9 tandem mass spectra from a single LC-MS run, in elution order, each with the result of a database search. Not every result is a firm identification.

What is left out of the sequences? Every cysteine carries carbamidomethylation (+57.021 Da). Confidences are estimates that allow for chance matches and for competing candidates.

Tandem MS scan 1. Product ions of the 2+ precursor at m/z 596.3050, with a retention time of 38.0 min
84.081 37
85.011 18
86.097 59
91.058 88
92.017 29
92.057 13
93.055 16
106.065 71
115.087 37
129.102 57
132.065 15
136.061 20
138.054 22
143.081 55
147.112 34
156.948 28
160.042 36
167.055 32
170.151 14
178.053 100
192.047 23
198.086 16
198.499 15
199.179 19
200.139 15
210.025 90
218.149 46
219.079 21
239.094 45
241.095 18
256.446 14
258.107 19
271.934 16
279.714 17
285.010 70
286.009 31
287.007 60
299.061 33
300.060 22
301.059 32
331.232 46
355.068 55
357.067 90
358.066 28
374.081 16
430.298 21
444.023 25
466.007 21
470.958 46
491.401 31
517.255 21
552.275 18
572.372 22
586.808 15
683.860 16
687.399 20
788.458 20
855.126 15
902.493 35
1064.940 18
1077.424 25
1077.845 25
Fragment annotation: 147.11 [y1 +K]; 218.15 [y2 +A]; 331.23 [y3 +L]; 430.30 [y4 +V]; 572.37 [y6 +AA]; 687.40 [y7 +D]; 788.46 [y8 +T]; 902.49 [y9 +N]; 143.08 [b2 +AA]; 129.10 [y1-18]; 200.14 [y2-18]; 552.28 [y11-17(2+)]; 115.09 [a2]; 258.11 [internal-DAA]; 84.08 [Imm-K-17]; 86.10 [Imm-L/I]
Best candidate: AAM[Oxidation]NTDAAVLAK, 99%
PTMs: oxidation on M3; Precursor error: -0.9 ppm; Matched intensity: 27%; Bond coverage: 9 of 11; Protein: ESAT-6-like protein EsxB (esxB, A0QNJ5)

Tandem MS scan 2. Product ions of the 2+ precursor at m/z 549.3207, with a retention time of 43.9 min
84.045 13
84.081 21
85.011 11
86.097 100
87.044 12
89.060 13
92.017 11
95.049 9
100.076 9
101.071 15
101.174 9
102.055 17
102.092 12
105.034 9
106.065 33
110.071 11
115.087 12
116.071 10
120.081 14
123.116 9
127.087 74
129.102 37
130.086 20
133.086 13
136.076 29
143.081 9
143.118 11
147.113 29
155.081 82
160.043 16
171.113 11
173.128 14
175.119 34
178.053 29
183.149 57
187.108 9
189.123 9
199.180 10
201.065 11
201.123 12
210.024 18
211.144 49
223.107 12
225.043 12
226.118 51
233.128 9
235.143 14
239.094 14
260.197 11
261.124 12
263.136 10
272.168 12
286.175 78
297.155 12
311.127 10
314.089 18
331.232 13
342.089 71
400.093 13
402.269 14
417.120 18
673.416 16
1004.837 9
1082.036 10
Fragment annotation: 147.11 [y1 +K]; 260.20 [y2 +L]; 331.23 [y3 +A]; 402.27 [y4 +A]; 673.42 [y7 +TGI]; 155.08 [b2 +GP]; 226.12 [b3 +A]; 297.16 [b4 +A]; 129.10 [y1-18]; 130.09 [y1-17]; 127.09 [a2]; 84.05 [Imm-Q-17]; 84.08 [Imm-K-17]; 86.10 [Imm-L/I]; 101.07 [Imm-Q]
Best candidate: GPAAQTGIAALK, 99%
PTMs: none; Precursor error: +2.5 ppm; Matched intensity: 37%; Bond coverage: 8 of 11; Protein: amidase (MSMEG_3970, A0QZC2)

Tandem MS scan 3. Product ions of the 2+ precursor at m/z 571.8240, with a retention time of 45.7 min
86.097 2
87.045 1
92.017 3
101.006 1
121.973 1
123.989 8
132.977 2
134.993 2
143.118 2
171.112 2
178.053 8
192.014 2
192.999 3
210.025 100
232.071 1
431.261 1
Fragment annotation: 431.26 [y5]; 171.11 [b2 +VA]; 143.12 [a2]; 86.10 [Imm-L/I]
Best candidate: VAAELEVGVGAK, 60% or none of these, 40%

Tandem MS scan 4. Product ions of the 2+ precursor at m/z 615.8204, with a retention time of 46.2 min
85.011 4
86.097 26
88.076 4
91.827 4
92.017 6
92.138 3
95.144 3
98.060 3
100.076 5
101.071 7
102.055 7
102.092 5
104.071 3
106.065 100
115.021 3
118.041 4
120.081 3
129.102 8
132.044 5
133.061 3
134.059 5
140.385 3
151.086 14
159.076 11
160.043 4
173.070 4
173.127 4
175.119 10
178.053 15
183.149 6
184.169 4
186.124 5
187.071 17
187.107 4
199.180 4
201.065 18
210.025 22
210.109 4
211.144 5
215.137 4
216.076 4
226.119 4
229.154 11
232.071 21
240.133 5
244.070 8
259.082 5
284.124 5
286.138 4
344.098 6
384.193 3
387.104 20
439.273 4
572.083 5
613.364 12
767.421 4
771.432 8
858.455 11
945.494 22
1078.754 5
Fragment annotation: 175.12 [y1 +R]; 613.36 [y5]; 771.43 [y7 +SA]; 858.46 [y8 +S]; 945.49 [y9 +S]; 187.07 [b2 +DA]; 286.14 [b3 +V]; 159.08 [a2]; 86.10 [Imm-L/I]; 102.06 [Imm-E]
Best candidate: DAVSSSAPELVR, 99%
PTMs: none; Precursor error: +0.9 ppm; Matched intensity: 24%; Bond coverage: 6 of 11; Protein: Tryptophan synthase alpha chain (trpA, I7FLJ2)

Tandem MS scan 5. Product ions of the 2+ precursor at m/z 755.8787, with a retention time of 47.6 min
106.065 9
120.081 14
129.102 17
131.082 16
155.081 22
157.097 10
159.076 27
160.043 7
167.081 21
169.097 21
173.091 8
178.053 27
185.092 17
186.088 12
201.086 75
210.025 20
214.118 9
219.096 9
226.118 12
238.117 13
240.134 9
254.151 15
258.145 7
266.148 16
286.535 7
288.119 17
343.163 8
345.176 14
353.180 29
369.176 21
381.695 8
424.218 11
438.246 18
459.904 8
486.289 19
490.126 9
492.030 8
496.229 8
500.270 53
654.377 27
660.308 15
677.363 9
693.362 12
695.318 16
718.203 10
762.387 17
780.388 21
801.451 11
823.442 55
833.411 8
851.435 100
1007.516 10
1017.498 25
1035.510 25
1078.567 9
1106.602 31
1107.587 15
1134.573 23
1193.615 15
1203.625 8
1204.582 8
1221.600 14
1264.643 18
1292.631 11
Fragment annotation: 219.10 [y2 +EA]; 660.31 [y7]; 438.25 [b4]; 693.36 [b7 +PSA]; 780.39 [b8 +S]; 851.44 [b9 +A]; 1035.51 [b11 +PS]; 1134.57 [b12 +V]; 1221.60 [b13 +S]; 1292.63 [b14 +A]; 201.09 [y2-18]; 762.39 [b8-18]; 381.70 [b8-18(2+)]; 833.41 [b9-18]; 1017.50 [b11-18]; 1203.63 [b13-18]; 1204.58 [b13-17]; 254.15 [a3]; 1007.52 [a11]; 1193.62 [a13]; 1264.64 [a14]; 345.18 [internal-SVSA]
Best candidate: [Gln->pyro-Glu]-QVARPSASAPSVSAEA, 99%
PTMs: cyclisation to pyroglutamate on the N-terminus; Precursor error: +0.3 ppm; Matched intensity: 40%; Bond coverage: 8 of 15; Protein: Ribosomal RNA small subunit methyltransferase A (ksgA, A0R3D9)

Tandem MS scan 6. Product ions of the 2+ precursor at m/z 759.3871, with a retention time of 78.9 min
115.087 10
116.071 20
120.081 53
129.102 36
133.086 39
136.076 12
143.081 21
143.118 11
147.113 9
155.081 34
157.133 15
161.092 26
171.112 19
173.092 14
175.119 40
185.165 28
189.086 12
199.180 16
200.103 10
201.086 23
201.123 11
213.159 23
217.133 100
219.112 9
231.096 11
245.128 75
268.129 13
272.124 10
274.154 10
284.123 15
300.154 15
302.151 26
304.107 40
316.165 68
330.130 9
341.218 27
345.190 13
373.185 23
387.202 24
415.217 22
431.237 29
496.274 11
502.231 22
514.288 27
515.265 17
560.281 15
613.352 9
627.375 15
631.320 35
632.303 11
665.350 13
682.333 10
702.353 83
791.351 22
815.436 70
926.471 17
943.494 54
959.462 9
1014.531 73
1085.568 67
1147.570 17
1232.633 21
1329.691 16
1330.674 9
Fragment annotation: 175.12 [y1 +R]; 431.24 [y4 +NAA]; 560.28 [y5 +E]; 631.32 [y6 +A]; 702.35 [y7 +A]; 815.44 [y8 +L]; 943.49 [y9 +Q]; 1014.53 [y10 +A]; 1085.57 [y11 +A]; 1232.63 [y12 +F]; 1329.69 [y13 +P]; 665.35 [y13(2+)]; 189.09 [b2 +ST]; 926.47 [y9-17]; 268.13 [b3-18]; 161.09 [a2]; 272.12 [internal-AAE]; 316.17 [internal-PFA]; 387.20 [internal-PFAA]; 120.08 [Imm-F]
Best candidate: STPFAAQLAAENAAR, 99%
PTMs: none; Precursor error: -2.5 ppm; Matched intensity: 44%; Bond coverage: 11 of 14; Protein: Small ribosomal subunit protein uS11 (rpsK, A0QSL6)

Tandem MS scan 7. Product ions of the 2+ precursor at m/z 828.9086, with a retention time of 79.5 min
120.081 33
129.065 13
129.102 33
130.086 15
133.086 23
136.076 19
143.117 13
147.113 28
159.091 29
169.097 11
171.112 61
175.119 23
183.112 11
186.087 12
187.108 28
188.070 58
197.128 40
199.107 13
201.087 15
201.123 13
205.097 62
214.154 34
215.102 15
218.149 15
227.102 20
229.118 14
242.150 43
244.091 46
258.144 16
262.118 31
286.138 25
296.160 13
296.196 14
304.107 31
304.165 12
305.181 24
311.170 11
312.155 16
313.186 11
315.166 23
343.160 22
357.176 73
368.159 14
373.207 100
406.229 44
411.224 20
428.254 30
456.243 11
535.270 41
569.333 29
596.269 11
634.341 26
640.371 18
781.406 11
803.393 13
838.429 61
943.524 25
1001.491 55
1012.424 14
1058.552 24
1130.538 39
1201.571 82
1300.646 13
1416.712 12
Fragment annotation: 147.11 [y1 +K]; 218.15 [y2 +A]; 305.18 [y3 +S]; 406.23 [y4 +T]; 535.27 [y5 +E]; 634.34 [y6 +V]; 781.41 [y7 +F]; 838.43 [y8 +G]; 1001.49 [y9 +Y]; 1130.54 [y10 +E]; 1201.57 [y11 +A]; 1300.65 [y12 +V]; 171.11 [b2 +LG]; 242.15 [b3 +A]; 357.18 [b4 +D]; 456.24 [b5 +V]; 129.10 [y1-18]; 130.09 [y1-17]; 201.12 [y2-17]; 143.12 [a2]; 214.15 [a3]; 129.07 [internal-GA]; 187.11 [internal-DV-28]; 201.09 [internal-AE]; 205.10 [internal-GF]; 215.10 [internal-DV]; 229.12 [internal-VE]; 244.09 [internal-GAD]; 286.14 [internal-ADV]; 304.17 [internal-GFV]; 343.16 [internal-GADV]; 368.16 [internal-YGF]; 120.08 [Imm-F]; 136.08 [Imm-Y]
Best candidate: LGADVAEYGFVETSAK, 99%
PTMs: none; Precursor error: -1.0 ppm; Matched intensity: 60%; Bond coverage: 14 of 15; Protein: Translation initiation factor IF-3 (infC, I7GC56)

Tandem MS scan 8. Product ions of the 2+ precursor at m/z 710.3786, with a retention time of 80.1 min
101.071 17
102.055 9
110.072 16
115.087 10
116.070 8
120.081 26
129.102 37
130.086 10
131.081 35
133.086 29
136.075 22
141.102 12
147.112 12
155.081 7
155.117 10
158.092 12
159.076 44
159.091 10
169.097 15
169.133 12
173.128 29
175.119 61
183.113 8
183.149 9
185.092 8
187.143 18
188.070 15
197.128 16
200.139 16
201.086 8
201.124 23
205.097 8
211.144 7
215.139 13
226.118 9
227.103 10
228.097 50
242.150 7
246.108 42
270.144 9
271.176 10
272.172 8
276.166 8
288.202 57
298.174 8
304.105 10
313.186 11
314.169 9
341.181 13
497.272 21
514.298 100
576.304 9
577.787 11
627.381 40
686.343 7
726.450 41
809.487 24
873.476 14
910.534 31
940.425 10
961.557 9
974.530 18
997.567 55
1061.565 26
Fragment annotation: 175.12 [y1 +R]; 288.20 [y2 +L]; 514.30 [y4 +PE]; 627.38 [y5 +L]; 726.45 [y6 +V]; 974.53 [y8 +TM[Oxidation]]; 1061.57 [y9 +S]; 159.08 [b2 +SA]; 246.11 [b3 +S]; 158.09 [y1-17]; 271.18 [y2-17]; 497.27 [y4-17]; 809.49 [y7-64]; 910.53 [y8-64]; 997.57 [y9-64]; 228.10 [b3-18]; 341.18 [b4-18]; 131.08 [a2]; 173.13 [internal-SL-28]; 183.11 [internal-SL-18]; 183.15 [internal-LP-28]; 201.12 [internal-SL]; 211.14 [internal-LP]; 227.10 [internal-PE]; 102.06 [Imm-E]
Best candidate: SASLSTM[Oxidation]VLPELR, 99%
PTMs: oxidation on M7; Precursor error: -0.9 ppm; Matched intensity: 61%; Bond coverage: 9 of 12; Protein: Transcription termination factor Rho (rho, I7G6F1)

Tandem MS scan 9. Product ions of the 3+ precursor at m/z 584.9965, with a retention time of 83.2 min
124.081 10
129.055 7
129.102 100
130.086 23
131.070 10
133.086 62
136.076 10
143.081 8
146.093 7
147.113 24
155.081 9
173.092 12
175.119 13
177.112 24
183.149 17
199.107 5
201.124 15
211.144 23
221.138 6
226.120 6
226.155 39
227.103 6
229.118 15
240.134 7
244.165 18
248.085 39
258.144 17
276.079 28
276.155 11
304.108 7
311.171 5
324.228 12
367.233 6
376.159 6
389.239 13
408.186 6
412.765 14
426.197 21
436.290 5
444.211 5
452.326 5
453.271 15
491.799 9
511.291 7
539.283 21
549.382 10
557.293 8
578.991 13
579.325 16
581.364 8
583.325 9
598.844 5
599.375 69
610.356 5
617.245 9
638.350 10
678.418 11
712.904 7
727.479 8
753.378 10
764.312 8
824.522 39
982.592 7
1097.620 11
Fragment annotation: 147.11 [y1 +K]; 276.16 [y2 +E]; 389.24 [y3 +L]; 599.38 [y5 +PL]; 824.52 [y7 +PK]; 412.77 [y7(2+)]; 982.59 [y9 +SA]; 491.80 [y9(2+)]; 1097.62 [y10 +D]; 598.84 [y11(2+) +V]; 712.90 [y13(2+) +DL]; 444.21 [b4]; 557.29 [b5 +L]; 129.10 [y1-18]; 130.09 [y1-17]; 258.14 [y2-18]; 581.36 [y5-18]; 311.17 [b3-18]; 426.20 [b4-18]; 539.28 [b5-18]; 638.35 [b6-18]; 753.38 [b7-18]; 173.09 [a2]; 578.99 [parent-18(3+)]; 579.33 [parent-17(3+)]; 324.23 [internal-PLL]; 436.29 [internal-PKPL]; 452.33 [internal-KPLL]; 453.27 [internal-PLLE]; 678.42 [internal-PKPLLE]
Best candidate: EAKDLVDSAPKPLLEK, 99%
PTMs: none; Precursor error: +0.4 ppm; Matched intensity: 53%; Bond coverage: 10 of 15; Protein: Large ribosomal subunit protein bL12 (rplL, I7G5C1)

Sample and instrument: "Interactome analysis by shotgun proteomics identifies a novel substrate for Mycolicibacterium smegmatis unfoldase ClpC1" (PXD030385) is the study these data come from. Sample: Mycolicibacterium smegmatis MC2 155. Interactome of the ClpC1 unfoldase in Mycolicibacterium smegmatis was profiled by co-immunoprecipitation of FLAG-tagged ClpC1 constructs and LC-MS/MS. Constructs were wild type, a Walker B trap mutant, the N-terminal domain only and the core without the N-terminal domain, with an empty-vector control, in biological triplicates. Experimental condition: strain: MC2155; treatment: anti-FLAG co-immunoprecipitation. Proteins were subjected to digestion with trypsin. Measured on Q Exactive.